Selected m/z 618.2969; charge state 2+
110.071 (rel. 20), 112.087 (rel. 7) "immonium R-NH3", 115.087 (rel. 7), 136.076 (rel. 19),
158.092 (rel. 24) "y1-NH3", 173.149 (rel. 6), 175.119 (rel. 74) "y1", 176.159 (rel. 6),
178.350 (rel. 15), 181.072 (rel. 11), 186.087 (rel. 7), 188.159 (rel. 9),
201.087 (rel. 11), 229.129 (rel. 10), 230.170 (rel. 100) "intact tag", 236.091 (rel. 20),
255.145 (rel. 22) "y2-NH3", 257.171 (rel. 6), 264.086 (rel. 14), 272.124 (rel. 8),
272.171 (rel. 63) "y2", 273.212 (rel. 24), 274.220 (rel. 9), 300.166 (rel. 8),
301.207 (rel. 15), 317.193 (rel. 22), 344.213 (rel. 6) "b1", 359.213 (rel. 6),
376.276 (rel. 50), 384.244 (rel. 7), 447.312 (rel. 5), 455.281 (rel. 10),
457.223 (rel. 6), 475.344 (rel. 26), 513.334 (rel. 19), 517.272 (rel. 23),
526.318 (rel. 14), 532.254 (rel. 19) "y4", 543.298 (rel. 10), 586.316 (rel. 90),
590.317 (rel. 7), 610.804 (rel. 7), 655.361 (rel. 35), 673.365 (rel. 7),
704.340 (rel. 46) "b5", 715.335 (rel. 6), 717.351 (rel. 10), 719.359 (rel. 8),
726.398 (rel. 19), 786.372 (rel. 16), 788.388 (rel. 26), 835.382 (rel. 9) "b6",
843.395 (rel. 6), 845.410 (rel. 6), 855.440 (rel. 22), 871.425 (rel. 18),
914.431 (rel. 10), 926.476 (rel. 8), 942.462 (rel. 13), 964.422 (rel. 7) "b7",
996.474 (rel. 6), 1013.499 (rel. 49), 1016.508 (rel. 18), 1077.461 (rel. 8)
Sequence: [+229.1629]-NSGTDMEPR
How sure: secure
Alternatives: none
Formula: C46[13C]4H83N14[15N]O19S; Precursor error: -1.8 ppm; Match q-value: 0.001; From protein: InaD-like protein (PATJ, Q8NI35); Protein positions: 1667-1675; Protein's organism: Homo sapiens

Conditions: The study covers Homo sapiens and Mus musculus. The sample: material: patient-derived xenograft tumor; clinical group: ER-positive breast cancer; fraction: 05. Proteolytic enzyme: trypsin. Instrument = LTQ Orbitrap; fragmentation = HCD.